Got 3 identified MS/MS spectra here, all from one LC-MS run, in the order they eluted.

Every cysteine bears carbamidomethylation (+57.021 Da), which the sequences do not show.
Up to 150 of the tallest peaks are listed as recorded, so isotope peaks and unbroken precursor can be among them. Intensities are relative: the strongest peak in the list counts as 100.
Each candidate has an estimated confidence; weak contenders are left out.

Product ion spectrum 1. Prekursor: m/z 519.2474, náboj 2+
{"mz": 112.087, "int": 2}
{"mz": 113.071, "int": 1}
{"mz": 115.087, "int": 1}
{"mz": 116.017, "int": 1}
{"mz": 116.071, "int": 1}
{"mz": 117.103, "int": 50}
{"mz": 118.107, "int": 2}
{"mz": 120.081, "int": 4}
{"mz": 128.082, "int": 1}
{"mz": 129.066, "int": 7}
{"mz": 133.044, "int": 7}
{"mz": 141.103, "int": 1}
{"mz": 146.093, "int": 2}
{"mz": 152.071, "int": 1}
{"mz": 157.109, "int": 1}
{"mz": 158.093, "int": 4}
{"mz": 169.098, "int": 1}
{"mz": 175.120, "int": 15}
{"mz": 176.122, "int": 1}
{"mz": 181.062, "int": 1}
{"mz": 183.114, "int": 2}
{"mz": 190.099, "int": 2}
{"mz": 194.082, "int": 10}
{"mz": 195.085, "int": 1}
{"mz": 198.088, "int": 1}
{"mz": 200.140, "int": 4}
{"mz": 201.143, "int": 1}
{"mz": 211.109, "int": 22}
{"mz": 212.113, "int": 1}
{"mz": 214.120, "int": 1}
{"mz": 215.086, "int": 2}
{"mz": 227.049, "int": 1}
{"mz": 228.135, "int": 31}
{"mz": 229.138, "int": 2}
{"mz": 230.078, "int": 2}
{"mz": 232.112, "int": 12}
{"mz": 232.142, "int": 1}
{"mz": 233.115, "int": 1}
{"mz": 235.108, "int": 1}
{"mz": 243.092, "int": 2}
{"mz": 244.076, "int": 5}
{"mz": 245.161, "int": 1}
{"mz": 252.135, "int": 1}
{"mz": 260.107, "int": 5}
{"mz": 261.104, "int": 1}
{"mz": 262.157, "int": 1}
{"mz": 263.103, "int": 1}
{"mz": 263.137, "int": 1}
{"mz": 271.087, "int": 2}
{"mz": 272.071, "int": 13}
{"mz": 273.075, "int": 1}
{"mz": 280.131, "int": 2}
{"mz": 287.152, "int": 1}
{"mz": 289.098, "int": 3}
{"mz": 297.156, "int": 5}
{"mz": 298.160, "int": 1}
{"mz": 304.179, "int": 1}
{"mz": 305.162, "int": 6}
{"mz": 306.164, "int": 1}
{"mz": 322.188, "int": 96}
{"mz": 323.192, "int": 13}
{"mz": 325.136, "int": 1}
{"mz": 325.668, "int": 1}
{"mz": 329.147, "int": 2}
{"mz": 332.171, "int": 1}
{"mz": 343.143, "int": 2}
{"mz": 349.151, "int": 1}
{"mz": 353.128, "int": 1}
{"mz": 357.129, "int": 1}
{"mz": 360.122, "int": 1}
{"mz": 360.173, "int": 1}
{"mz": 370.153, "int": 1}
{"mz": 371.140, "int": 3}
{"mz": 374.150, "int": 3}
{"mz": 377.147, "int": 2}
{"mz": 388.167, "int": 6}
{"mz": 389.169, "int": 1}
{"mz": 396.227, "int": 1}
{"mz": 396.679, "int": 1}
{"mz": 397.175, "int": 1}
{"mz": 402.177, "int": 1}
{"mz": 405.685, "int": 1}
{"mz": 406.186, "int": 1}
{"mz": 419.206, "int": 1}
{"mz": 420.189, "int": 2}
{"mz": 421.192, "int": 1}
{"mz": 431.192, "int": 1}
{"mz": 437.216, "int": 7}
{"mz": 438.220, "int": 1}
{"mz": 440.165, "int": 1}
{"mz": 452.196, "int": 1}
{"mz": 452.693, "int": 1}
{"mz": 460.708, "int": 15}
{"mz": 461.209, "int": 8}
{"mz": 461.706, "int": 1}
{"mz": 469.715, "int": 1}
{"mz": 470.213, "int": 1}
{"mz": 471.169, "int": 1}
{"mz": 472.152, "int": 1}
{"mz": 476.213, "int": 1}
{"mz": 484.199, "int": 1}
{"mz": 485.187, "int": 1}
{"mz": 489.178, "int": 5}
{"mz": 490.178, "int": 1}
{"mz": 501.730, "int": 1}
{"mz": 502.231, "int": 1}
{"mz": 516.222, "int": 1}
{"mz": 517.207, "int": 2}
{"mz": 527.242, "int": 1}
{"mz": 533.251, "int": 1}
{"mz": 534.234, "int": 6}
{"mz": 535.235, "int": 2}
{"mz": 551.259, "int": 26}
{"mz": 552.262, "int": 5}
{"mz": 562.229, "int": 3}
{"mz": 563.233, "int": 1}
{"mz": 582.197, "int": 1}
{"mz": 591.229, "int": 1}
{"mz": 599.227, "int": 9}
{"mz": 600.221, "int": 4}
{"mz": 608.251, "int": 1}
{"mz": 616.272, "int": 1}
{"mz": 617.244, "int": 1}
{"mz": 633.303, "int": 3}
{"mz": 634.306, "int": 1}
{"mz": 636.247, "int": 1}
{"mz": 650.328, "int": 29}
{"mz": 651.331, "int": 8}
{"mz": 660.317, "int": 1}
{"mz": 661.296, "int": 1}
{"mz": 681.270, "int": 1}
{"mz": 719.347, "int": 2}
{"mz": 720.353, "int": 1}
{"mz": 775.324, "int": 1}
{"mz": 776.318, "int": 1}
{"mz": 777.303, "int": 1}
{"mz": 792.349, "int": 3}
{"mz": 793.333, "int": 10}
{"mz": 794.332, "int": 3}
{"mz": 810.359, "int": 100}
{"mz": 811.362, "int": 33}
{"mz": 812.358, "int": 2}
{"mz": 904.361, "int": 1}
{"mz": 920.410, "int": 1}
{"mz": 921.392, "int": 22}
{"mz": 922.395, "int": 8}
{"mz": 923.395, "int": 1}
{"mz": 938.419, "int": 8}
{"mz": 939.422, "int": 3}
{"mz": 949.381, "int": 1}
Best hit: VQCVNDFR (prob. 99%)
Mods: only the fixed ones | Monoisotopic mass: 1036.4760 Da
Fragment matches:
* 810.359 = y6+
* 322.188 = y2+
* 811.362 = y6+ isotope
* 228.135 = b2+
* 650.328 = y5+
* 551.259 = y4+
* 211.109 = b2-NH3+
* 921.392 = y7-NH3+
* 460.708 = y7-H2O++
* 175.120 = y1+
* 323.192 = y2+ isotope
* 232.112 = internal CV-CO
* 793.333 = y6-NH3+
* 938.419 = y7+
* 651.331 = y5+ isotope
* 922.395 = y7-NH3+ isotope
* 461.209 = y7-H2O++ isotope
* 133.044 = C(cam) immonium
* 437.216 = y3+
* 388.167 = b3+
* 534.234 = y4-NH3+
* 305.162 = y2-NH3+
* 552.262 = y4+ isotope
* 489.178 = internal CVND
* 260.107 = internal CV
* 200.140 = a2+
* 158.093 = y1-NH3+
* 120.081 = F immonium
* 371.140 = b3-NH3+
* 794.332 = y6-NH3+ isotope
* 939.422 = y7+ isotope
* 289.098 = internal QC
* 374.150 = internal CVN
* 633.303 = y5-NH3+
* 792.349 = y6-H2O+
* 812.358 = y6+ 2nd isotope
* 229.138 = b2+ isotope
* 230.078 = internal ND
* 377.147 = internal NDF
* 420.189 = y3-NH3+
* 535.235 = y4-NH3+ isotope
* 112.087 = R-NH3 immonium
* 329.147 = internal VND
* 212.113 = b2-NH3+ isotope
* 405.685 = y6++
* 920.410 = y7-H2O+
* 370.153 = b3-H2O+
* 438.220 = y3+ isotope
* 261.104 = internal QC-CO
* 490.178 = internal CVND isotope
* 360.173 = a3+
* 389.169 = b3+ isotope
* 214.120 = internal VN
* 419.206 = y3-H2O+
* 923.395 = y7-NH3+ 2nd isotope
* 469.715 = y7++
* 263.103 = internal DF
* 233.115 = internal CV-CO isotope
* 306.164 = y2-NH3+ isotope
* 304.179 = y2-H2O+
* 634.306 = y5-NH3+ isotope
* 157.109 = y1-H2O+
* 176.122 = y1+ isotope
* 235.108 = internal DF-CO
* 325.668 = y5++
* 201.143 = a2+ isotope
* 476.213 = internal VNDF
* 396.679 = y6-H2O++
* 397.175 = y6-NH3++
* 406.186 = y6++ isotope
* 533.251 = y4-H2O+
* 470.213 = y7++ isotope
* 421.192 = y3-NH3+ isotope

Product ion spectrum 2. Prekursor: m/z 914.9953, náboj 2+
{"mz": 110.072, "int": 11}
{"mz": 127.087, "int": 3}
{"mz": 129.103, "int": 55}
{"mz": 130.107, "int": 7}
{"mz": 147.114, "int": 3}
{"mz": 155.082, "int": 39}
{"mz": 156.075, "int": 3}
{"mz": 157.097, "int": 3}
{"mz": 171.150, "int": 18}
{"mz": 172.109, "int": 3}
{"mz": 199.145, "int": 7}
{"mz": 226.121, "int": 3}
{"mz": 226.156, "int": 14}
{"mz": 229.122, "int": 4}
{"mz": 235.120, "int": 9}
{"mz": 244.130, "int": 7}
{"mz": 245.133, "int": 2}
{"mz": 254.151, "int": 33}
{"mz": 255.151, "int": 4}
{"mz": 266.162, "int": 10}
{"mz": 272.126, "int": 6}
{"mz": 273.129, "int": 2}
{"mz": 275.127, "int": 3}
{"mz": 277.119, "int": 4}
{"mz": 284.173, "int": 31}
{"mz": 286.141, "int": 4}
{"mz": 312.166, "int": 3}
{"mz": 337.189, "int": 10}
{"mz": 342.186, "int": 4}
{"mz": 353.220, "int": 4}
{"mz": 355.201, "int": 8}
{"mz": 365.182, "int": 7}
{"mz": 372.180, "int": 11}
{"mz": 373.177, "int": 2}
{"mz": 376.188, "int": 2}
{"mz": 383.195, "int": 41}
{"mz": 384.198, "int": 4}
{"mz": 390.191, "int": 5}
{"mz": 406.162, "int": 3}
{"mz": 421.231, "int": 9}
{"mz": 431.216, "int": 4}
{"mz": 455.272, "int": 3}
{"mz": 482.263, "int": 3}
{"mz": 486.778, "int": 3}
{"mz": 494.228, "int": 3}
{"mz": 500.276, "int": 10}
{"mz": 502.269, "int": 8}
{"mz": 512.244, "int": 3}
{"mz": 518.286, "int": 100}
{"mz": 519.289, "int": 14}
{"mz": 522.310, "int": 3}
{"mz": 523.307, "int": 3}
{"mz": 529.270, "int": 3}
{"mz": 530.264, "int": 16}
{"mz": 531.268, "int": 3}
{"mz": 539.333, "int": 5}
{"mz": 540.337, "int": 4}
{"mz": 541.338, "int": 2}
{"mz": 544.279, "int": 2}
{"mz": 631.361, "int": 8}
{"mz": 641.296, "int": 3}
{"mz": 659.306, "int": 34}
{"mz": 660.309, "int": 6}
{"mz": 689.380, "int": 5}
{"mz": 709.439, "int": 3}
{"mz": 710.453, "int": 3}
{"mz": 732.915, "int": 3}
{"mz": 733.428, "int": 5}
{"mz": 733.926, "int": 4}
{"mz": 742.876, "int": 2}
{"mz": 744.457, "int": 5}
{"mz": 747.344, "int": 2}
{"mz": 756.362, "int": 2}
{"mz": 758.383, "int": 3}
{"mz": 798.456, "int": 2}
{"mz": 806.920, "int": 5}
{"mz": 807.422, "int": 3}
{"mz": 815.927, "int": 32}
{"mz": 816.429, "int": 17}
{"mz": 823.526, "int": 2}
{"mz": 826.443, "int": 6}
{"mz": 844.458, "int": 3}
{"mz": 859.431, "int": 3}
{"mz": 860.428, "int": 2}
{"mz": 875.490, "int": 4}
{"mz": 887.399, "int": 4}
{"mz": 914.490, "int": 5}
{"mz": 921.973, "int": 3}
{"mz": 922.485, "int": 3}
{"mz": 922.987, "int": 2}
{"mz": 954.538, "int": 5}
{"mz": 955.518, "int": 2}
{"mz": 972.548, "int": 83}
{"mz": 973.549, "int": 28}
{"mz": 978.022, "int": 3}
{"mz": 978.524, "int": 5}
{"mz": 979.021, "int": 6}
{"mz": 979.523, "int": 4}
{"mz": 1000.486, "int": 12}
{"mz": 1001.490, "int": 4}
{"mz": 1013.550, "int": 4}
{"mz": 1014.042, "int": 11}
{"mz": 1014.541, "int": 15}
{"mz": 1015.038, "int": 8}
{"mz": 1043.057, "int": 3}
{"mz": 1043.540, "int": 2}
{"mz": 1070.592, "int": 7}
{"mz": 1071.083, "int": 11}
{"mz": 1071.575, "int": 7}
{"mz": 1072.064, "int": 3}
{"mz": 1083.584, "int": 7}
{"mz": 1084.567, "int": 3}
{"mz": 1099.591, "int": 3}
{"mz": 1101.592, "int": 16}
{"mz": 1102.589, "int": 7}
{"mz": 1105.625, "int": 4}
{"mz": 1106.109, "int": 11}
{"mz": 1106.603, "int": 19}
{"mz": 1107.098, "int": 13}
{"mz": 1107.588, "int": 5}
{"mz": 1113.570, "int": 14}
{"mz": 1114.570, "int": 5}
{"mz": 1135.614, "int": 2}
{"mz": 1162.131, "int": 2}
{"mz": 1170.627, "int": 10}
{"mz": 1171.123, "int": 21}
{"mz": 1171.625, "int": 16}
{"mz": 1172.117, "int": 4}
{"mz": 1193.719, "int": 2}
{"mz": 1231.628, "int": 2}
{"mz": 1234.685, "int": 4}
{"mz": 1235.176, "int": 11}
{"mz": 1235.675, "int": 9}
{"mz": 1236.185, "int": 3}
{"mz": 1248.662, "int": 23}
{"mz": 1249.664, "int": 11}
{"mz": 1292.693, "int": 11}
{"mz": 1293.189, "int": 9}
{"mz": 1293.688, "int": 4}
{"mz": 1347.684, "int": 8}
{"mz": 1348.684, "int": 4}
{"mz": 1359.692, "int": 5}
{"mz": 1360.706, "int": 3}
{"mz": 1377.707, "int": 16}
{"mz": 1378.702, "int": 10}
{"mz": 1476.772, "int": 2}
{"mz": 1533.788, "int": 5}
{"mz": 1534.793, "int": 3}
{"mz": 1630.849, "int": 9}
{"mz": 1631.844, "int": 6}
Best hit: VVPGVEFEPMLIPHHK (prob. 99%)
Mods: none | Monoisotopic mass: 1827.9706 Da
Fragment matches:
* 518.286 = y4+
* 972.548 = y8+
* 129.103 = y1-H2O+
* 383.195 = internal PGVE
* 155.082 = internal PG
* 659.306 = internal PGVEFE
* 254.151 = internal VPG
* 815.927 = y14++
* 284.173 = y2+
* 973.549 = y8+ isotope
* 1248.662 = y10+
* 171.150 = a2+
* 816.429 = y14++ isotope
* 1377.707 = y11+
* 1101.592 = y9+
* 530.264 = internal PGVEF
* 519.289 = y4+ isotope
* 110.072 = H immonium
* 372.180 = internal PHH
* 1249.664 = y10+ isotope
* 266.162 = y2-H2O+
* 1378.702 = y11+ isotope
* 500.276 = y4-H2O+
* 235.120 = internal PH
* 1630.849 = y14+
* 421.231 = y3+
* 1102.589 = y9+ isotope
* 199.145 = b2+
* 1083.584 = y9-H2O+
* 130.107 = y1-H2O+ isotope
* 660.309 = internal PGVEFE isotope
* 1631.844 = y14+ isotope
* 1533.788 = y13+
* 744.457 = y6+
* 806.920 = y14-H2O++
* 689.380 = internal PMLIPH
* 1359.692 = y11-H2O+
* 384.198 = internal PGVE isotope
* 353.220 = b4+
* 286.141 = internal GVE
* 277.119 = internal EF
* 342.186 = internal PML
* 875.490 = y7+
* 807.422 = y14-H2O++ isotope
* 147.114 = y1+
* 127.087 = internal PG-CO
* 486.778 = y8++
* 1084.567 = y9-NH3+
* 1534.793 = y13+ isotope
* 157.097 = internal GV
* 1360.706 = y11-H2O+ isotope
* 531.268 = internal PGVEF isotope
* 275.127 = internal HH
* 406.162 = internal EFE
* 455.272 = internal PMLI
* 245.133 = internal ML
* 955.518 = y8-NH3+
* 1476.772 = y12+
* 1231.628 = y10-NH3+
* 376.188 = internal VEF

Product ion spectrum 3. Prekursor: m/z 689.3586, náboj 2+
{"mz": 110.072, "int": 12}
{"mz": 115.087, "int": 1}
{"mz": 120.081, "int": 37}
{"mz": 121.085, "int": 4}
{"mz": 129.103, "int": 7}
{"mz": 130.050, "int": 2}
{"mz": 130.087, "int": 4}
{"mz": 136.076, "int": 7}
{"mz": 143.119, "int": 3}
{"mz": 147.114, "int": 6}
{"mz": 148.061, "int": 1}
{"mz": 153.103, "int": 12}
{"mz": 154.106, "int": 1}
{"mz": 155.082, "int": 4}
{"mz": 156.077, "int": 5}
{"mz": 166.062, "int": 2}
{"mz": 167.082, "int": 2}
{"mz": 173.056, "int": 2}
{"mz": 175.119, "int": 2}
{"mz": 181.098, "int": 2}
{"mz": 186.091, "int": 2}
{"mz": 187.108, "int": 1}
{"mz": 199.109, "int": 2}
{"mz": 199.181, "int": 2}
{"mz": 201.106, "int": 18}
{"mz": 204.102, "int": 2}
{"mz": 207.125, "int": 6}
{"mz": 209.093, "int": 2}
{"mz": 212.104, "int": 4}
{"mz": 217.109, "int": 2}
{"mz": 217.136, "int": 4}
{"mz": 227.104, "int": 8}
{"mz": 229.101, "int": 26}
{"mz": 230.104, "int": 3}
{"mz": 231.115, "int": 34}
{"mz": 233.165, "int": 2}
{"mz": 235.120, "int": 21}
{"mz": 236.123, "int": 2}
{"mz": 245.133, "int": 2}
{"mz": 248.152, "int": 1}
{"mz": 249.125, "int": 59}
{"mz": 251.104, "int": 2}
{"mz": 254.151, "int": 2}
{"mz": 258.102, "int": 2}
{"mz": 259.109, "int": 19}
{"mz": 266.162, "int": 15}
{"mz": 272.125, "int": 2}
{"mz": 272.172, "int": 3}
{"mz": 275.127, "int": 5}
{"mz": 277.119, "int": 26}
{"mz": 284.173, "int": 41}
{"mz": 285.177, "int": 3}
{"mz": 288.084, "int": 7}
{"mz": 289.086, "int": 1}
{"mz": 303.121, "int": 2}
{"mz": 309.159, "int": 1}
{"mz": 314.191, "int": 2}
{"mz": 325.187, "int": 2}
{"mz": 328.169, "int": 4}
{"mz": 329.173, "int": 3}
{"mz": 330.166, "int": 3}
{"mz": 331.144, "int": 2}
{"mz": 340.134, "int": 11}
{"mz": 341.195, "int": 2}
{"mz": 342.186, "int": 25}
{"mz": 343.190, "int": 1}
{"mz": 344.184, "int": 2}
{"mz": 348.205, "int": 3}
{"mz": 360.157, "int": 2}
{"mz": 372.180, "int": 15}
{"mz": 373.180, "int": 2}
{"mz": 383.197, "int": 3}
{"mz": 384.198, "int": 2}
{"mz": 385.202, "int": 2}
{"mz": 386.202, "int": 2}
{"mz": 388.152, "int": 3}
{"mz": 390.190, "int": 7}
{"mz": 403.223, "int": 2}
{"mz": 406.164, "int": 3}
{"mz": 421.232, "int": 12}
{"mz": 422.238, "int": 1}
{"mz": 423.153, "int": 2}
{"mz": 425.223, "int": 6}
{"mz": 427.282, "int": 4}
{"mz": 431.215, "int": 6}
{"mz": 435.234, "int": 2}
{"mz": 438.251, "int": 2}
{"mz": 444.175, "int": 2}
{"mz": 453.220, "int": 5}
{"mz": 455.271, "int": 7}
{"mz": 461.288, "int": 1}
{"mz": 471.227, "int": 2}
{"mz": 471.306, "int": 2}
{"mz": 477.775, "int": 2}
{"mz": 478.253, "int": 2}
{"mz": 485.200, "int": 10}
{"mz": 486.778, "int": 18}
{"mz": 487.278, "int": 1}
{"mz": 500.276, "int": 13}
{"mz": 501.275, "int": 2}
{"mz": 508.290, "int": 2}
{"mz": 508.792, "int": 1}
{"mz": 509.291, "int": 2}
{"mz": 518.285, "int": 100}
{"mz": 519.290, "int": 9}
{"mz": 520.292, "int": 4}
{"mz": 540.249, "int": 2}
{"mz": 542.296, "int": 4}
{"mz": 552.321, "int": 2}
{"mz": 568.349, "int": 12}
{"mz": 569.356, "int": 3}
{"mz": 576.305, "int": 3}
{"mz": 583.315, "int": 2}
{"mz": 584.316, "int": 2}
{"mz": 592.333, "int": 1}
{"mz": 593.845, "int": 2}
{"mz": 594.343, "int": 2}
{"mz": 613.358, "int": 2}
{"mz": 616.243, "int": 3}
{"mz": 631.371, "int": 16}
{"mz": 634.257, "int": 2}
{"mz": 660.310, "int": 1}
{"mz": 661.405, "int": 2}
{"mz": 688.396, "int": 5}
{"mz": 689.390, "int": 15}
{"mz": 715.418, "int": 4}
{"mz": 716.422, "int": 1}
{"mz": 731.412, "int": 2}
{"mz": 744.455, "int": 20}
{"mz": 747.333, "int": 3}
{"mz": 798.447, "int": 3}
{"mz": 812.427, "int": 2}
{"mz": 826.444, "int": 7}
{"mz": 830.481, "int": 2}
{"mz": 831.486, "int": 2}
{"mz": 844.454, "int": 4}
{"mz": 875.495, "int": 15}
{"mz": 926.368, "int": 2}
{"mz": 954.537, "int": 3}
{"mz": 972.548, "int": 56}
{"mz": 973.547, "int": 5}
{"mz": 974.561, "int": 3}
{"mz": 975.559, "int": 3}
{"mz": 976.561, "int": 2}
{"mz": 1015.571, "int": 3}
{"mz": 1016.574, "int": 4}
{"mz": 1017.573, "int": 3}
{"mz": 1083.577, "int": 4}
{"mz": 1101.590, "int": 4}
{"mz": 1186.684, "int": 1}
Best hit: EFEPMLIPHHK (prob. 99%)
Mods: none | Monoisotopic mass: 1376.6911 Da
Fragment matches:
* 518.285 = y4+
* 249.125 = a2+
* 972.548 = y8+
* 284.173 = y2+
* 120.081 = F immonium
* 229.101 = internal PM
* 277.119 = b2+
* 342.186 = internal PML
* 235.120 = internal PH
* 744.455 = y6+
* 259.109 = b2-H2O+
* 486.778 = y8++
* 201.106 = internal PM-CO
* 631.371 = y5+
* 266.162 = y2-H2O+
* 372.180 = internal PHH
* 875.495 = y7+
* 500.276 = y4-H2O+
* 421.232 = y3+
* 110.072 = H immonium
* 485.200 = b4-H2O+
* 519.290 = y4+ isotope
* 227.104 = internal EP
* 455.271 = internal PMLI
* 129.103 = y1-H2O+
* 147.114 = y1+
* 207.125 = internal PH-CO
* 275.127 = internal HH
* 973.547 = y8+ isotope
* 1101.590 = y9+
* 121.085 = F immonium isotope
* 520.292 = y4+ 2nd isotope
* 542.296 = y9-H2O++
* 217.136 = internal ML-CO
* 1083.577 = y9-H2O+
* 130.087 = y1-NH3+
* 388.152 = b3-H2O+
* 406.164 = b3+
* 616.243 = b5-H2O+
* 230.104 = internal PM isotope
* 285.177 = y2+ isotope
* 348.205 = internal IPH
* 245.133 = internal ML
* 209.093 = internal EP-H2O
* 552.321 = internal PMLIP
* 373.180 = internal PHH isotope
* 438.251 = y7++
* 236.123 = internal PH isotope
* 471.227 = internal EPML
* 501.275 = y4-H2O+ isotope
* 199.109 = internal EP-CO
* 403.223 = y3-H2O+
* 634.257 = b5+
* 343.190 = internal PML isotope
* 461.288 = internal LIPH
* 422.238 = y3+ isotope
* 487.278 = y8++ isotope

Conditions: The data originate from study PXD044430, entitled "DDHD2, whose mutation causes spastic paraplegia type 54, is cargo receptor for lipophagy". Source organism: Homo sapiens. Conditions of this sample: strain: 293T; material: cell lysate; genotype: FLAG-DDHD2 overexpression; treatment: oleic acid; extract: anti-FLAG immunoprecipitation. The proteins had been digested by trypsin. For these measurements the instrument was Orbitrap Fusion Lumos and fragmentation was done by HCD.